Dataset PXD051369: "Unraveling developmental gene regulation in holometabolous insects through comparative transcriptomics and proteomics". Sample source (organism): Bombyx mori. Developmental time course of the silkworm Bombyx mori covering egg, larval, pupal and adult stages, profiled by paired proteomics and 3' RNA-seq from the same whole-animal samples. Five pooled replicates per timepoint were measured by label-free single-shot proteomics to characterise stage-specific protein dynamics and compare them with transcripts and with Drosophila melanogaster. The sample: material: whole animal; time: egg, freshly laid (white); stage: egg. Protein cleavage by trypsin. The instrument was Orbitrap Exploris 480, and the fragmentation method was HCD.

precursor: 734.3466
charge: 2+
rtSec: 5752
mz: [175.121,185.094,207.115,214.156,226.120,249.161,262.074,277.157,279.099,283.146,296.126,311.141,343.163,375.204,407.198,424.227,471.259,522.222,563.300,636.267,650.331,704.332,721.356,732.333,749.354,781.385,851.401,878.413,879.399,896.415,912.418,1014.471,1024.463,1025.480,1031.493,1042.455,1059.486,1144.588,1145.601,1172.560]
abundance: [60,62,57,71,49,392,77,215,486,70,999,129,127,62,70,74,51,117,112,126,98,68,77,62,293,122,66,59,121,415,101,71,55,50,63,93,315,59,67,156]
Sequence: YDKDNLFYIYN
Assignment confidence: 0.99
Mods: none
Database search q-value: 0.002
Neutral mass: 1466.679 Da
Specificity: one end was not made by the enzyme
Annotated peaks:
m/z 296.126: y(2)+
m/z 279.099: b(2)+
m/z 407.198: b(3)+
m/z 522.222: b(4)+
m/z 636.267: b(5)+
m/z 749.354: b(6)+
m/z 896.415: b(7)+
m/z 1059.486: b(8)+
m/z 1172.560: b(9)+
m/z 732.333: b(6)-NH3+
m/z 878.413: b(7)-H2O+
m/z 879.399: b(7)-NH3+
m/z 1042.455: b(8)-NH3+
m/z 721.356: a(6)+
m/z 1031.493: a(8)+
m/z 249.161: internal YI-CO
m/z 277.157: internal YI
m/z 283.146: internal FY-CO
m/z 311.141: internal FY
m/z 343.163: internal DNL
m/z 375.204: internal NLF
m/z 424.227: internal LFY
m/z 471.259: internal KDNL